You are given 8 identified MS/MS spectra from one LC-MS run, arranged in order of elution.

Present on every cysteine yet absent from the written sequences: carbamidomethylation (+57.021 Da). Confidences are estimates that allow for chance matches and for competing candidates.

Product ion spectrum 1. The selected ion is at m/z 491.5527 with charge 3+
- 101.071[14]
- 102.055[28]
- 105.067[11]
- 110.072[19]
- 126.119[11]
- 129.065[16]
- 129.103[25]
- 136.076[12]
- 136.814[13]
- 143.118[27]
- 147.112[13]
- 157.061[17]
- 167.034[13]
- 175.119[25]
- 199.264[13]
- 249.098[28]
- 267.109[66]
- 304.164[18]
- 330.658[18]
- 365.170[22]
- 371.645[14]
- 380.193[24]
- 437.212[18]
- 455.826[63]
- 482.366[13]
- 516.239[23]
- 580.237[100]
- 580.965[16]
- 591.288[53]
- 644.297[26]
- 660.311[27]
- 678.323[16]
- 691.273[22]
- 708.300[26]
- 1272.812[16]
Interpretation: EHLGPGSSQEM(ox)ER
Estimated confidence: 99%
Alternatives: nothing close
Peaks accounted for: 101.071 [imm Q], 102.055 [a1], 110.072 [imm H], 175.119 [y1], 249.098 [b2-H2O], 267.109 [b2], 304.164 [y2], 330.658 [b7-H2O^2], 380.193 [b3], 437.212 [b4], 516.239 [y4-CH4SO], 580.237 [y4], 591.288 [b6], 644.297 [y5-CH4SO], 660.311 [b7-H2O], 678.323 [b7], 691.273 [y5-NH3], 708.300 [y5]

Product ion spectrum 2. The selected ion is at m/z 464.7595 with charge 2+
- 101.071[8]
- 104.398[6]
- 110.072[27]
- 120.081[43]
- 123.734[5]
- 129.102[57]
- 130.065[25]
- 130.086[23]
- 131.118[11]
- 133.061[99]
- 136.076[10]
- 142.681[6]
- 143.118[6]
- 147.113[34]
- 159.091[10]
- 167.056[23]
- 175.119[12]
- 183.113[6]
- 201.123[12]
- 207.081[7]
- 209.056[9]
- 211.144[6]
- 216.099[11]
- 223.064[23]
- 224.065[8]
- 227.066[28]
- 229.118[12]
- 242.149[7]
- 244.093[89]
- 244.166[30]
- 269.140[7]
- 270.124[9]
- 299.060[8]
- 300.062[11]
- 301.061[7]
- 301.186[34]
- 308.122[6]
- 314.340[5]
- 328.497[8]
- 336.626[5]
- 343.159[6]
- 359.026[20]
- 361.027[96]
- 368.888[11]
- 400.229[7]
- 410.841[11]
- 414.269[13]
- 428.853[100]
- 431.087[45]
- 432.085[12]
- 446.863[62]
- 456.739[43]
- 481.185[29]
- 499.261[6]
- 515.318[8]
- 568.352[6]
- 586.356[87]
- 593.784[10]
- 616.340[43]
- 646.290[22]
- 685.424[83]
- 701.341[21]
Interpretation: DQVATLGPK
Estimated confidence: 99%
Alternatives: nothing close
Peaks accounted for: 101.071 [imm Q], 129.102 [y1-H2O], 130.086 [y1-NH3], 147.113 [y1], 216.099 [a2], 227.066 [b2-NH3], 244.093 [b2], 244.166 [y2], 301.186 [y3], 343.159 [b3], 414.269 [y4], 515.318 [y5], 568.352 [y6-H2O], 586.356 [y6], 685.424 [y7]

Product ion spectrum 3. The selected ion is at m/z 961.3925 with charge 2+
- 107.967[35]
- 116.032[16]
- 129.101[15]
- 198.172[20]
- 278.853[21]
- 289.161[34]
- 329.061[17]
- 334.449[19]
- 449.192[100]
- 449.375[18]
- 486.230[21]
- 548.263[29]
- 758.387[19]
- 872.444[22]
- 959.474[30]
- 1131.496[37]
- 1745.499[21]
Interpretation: EGNDSCQGDSGGPLVCGGR
Estimated confidence: 90%
Alternatives: nothing close
Peaks accounted for: 289.161 [y3], 449.192 [y4], 548.263 [y5], 758.387 [y7], 872.444 [y9], 959.474 [y10]

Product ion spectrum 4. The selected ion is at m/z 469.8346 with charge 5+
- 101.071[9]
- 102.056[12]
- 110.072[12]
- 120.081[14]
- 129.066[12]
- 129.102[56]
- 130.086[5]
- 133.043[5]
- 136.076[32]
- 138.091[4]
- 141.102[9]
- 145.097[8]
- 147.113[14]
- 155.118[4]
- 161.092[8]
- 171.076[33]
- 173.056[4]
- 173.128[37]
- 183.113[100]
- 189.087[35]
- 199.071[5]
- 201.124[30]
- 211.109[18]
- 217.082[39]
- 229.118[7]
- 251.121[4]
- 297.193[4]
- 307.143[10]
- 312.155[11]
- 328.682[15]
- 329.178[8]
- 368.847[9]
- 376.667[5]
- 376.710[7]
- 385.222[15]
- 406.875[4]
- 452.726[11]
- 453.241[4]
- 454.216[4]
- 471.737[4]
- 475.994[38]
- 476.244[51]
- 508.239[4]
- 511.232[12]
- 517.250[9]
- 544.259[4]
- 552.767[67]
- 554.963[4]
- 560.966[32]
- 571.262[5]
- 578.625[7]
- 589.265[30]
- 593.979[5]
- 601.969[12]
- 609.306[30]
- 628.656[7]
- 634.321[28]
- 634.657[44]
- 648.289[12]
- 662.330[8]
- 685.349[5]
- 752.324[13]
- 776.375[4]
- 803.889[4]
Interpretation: EVTDPAKCNLLAEKQHGFCK
Estimated confidence: 99%
Alternatives: nothing close
Peaks accounted for: 101.071 [imm Q], 102.056 [a1], 110.072 [imm H], 120.081 [imm F], 129.102 [y1-H2O], 130.086 [y1-NH3], 133.043 [imm C(cam)], 147.113 [y1], 201.124 [a2], 211.109 [b2-H2O], 229.118 [b2], 297.193 [internal PAK], 307.143 [y2], 312.155 [b3-H2O], 368.847 [y9^3], 452.726 [y7^2], 454.216 [y3], 511.232 [y4], 517.250 [y8^2], 544.259 [y9-NH3^2], 552.767 [y9^2], 571.262 [internal PAKCN], 601.969 [y15^3], 609.306 [y10^2], 634.321 [y16^3], 634.657 [y16^3 iso1], 648.289 [y5]

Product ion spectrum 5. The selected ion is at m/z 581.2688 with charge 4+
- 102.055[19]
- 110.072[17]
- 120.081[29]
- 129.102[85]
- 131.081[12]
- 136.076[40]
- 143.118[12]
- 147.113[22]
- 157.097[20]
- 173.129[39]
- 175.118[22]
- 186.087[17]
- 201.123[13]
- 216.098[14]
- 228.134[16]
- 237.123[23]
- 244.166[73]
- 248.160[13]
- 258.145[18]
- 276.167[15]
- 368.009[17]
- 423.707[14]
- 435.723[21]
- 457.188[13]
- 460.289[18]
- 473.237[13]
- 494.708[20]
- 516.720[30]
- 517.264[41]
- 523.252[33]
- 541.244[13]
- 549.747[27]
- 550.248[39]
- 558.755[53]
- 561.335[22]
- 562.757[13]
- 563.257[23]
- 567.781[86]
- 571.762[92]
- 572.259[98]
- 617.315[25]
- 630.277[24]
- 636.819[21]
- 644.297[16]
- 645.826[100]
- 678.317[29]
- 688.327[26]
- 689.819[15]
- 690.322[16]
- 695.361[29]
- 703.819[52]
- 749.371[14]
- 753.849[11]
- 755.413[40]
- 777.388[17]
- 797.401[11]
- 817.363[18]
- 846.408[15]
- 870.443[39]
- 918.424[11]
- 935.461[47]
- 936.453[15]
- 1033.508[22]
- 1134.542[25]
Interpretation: ASDSKHFHYWFVESQNDPK
Estimated confidence: 90%
Alternatives: nothing close
Peaks accounted for: 102.055 [imm E], 110.072 [imm H], 120.081 [imm F], 129.102 [y1-H2O], 131.081 [a2], 136.076 [imm Y], 147.113 [y1], 237.123 [y4^2], 244.166 [y2], 473.237 [y4], 523.252 [y9-H2O^2], 688.327 [y6], 703.819 [b11^2], 817.363 [y7]

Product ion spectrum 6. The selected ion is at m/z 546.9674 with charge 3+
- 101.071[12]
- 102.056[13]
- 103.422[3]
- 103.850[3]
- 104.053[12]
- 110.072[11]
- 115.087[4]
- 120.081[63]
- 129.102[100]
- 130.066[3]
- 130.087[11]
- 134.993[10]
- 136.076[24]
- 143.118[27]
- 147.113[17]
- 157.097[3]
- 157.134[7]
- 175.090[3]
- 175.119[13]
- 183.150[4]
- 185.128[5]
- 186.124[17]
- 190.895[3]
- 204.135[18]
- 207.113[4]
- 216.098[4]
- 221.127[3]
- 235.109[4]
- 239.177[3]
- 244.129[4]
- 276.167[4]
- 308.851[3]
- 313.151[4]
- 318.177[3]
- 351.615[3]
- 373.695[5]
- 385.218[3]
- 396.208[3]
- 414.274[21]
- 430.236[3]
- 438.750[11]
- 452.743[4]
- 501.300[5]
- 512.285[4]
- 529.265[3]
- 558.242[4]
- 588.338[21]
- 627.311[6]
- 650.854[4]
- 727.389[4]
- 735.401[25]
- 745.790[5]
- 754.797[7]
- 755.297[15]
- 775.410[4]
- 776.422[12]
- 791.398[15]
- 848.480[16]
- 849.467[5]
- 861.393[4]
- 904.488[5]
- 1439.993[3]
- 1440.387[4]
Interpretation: GKSKDFQLFSSPLGK
Estimated confidence: 99%
Alternatives: nothing close
Peaks accounted for: 101.071 [imm Q], 120.081 [imm F], 129.102 [y1-H2O], 130.087 [y1-NH3], 147.113 [y1], 186.124 [b2], 204.135 [y2], 396.208 [b7^2], 414.274 [y4], 452.743 [b8^2], 501.300 [y5], 588.338 [y6], 727.389 [y13^2], 735.401 [y7], 791.398 [b7], 848.480 [y8], 904.488 [b8]

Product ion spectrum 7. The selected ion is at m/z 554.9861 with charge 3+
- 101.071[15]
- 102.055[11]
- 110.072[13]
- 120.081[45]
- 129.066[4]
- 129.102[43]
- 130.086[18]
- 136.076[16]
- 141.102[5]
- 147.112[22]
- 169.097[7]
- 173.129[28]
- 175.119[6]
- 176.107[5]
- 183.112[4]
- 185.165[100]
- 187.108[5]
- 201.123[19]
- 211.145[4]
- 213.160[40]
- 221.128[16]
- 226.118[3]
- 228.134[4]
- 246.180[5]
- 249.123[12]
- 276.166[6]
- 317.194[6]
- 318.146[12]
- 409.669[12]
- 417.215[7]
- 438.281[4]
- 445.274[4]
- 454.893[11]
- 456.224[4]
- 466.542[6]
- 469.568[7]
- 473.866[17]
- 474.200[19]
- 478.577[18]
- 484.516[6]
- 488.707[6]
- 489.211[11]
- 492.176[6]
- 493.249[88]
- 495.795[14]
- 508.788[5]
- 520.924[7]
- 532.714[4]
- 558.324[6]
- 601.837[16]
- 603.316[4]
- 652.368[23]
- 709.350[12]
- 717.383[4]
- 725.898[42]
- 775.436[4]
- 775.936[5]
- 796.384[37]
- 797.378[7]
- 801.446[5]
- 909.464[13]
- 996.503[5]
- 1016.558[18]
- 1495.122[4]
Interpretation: LVFTSVSKENIAQVK
Estimated confidence: 99%
Alternatives: nothing close
Peaks accounted for: 101.071 [imm Q], 102.055 [imm E], 120.081 [imm F], 129.102 [y1-H2O], 130.086 [y1-NH3], 147.112 [y1], 185.165 [a2], 213.160 [b2], 246.180 [y2], 445.274 [y4], 508.788 [y9^2], 558.324 [y10^2], 601.837 [y11^2], 652.368 [y12^2], 717.383 [y13-NH3^2], 725.898 [y13^2], 775.436 [y14^2], 775.936 [y14^2 iso1], 801.446 [y7], 1016.558 [y9]

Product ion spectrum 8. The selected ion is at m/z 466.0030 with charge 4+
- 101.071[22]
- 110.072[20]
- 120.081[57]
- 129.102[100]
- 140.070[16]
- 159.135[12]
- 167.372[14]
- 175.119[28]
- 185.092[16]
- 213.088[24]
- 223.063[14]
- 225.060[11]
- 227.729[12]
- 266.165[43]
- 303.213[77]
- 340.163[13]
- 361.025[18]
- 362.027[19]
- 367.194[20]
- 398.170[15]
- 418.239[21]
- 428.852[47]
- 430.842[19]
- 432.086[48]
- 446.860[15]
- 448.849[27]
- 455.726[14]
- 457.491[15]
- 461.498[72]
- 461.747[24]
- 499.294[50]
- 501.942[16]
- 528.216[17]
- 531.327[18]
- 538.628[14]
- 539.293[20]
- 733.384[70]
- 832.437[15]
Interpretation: QTQGMIKELVSDLDKR
Estimated confidence: 90%
Alternatives: nothing close
Peaks accounted for: 101.071 [a1], 175.119 [y1], 213.088 [b2-NH3], 266.165 [y4^2], 303.213 [y2], 340.163 [b3-H2O], 367.194 [y6^2], 398.170 [b4-NH3], 418.239 [y3], 461.498 [p-H2O^4], 461.747 [p-NH3^4], 501.942 [y13^3], 528.216 [b5-H2O], 531.327 [y4], 733.384 [y6]

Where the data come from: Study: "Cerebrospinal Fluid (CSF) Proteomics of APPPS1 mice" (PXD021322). Taxonomy: Mus musculus. Sample details: material: cerebrospinal fluid; time: adult. The protease here was trypsin. For these measurements the instrument was Q Exactive and fragmentation was done by HCD.